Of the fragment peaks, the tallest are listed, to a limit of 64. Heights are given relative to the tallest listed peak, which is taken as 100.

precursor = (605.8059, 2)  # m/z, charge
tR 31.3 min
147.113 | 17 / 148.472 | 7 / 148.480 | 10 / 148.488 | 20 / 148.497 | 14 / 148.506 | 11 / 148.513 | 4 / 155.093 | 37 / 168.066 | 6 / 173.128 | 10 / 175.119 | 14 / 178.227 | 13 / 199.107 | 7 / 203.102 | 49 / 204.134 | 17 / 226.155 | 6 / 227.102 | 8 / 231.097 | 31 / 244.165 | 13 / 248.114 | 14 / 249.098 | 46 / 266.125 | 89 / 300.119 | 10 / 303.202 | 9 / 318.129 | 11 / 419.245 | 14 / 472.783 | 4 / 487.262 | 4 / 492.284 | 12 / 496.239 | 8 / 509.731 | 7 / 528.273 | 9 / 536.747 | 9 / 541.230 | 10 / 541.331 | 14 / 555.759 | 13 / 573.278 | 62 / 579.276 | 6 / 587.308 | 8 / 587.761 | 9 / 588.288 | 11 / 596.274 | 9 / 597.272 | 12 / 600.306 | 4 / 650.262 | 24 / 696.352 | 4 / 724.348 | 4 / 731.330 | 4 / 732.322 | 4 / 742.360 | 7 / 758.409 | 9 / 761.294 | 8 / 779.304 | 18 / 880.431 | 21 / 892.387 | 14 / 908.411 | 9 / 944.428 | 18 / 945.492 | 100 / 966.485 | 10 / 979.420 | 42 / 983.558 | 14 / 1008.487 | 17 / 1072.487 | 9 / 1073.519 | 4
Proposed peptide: HQPESESLVGK
Estimated confidence: 0.90
Lower-ranked matches: none found
Molecular formula: C51H83N15O19; Precursor mass error: -1.4 ppm; Bond coverage: 4 of 10; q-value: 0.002; From protein: Probable JmjC domain-containing histone demethylation protein 2C (Jmjd1c, Q69ZK6); Order taken from the database: H1-Q2, P3-L8
Assigned peaks: y9+ 945.492 | b2+ 266.125 | b2-NH3+ 249.098 | y1+ 147.113 | y2+ 204.134 | b2-H2O+ 248.114 | y3+ 303.202 | y10-H2O++ 528.273 | b8+ 908.411

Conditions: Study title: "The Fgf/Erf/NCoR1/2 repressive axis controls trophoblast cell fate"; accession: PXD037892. The sample originates from Mus musculus. The study asks how Fgf/Erk signalling inhibition in mouse trophoblast stem cells turns the repressor Erf into a partner of the NCoR1/2 co-repressor complex to drive differentiation. Flag-tagged Erf or Tbl1x was pulled down from nuclear extracts of PD0325901-treated cells and interactors were identified by mass spectrometry. These two runs are Tbl1x-3xFlag pull-downs after PD treatment. Conditions of this sample: strain: TSGFP trophoblast stem cell line; material: trophoblast stem cells; genotype: Tbl1x-3xFlag overexpression; treatment: PD0325901; dose: 3 µM; extract: anti-FLAG co-immunoprecipitation of nuclear extract, on-bead digest; method: Orbitrap Fusion Lumos. enzyme=trypsin. Ions fragmented via HCD.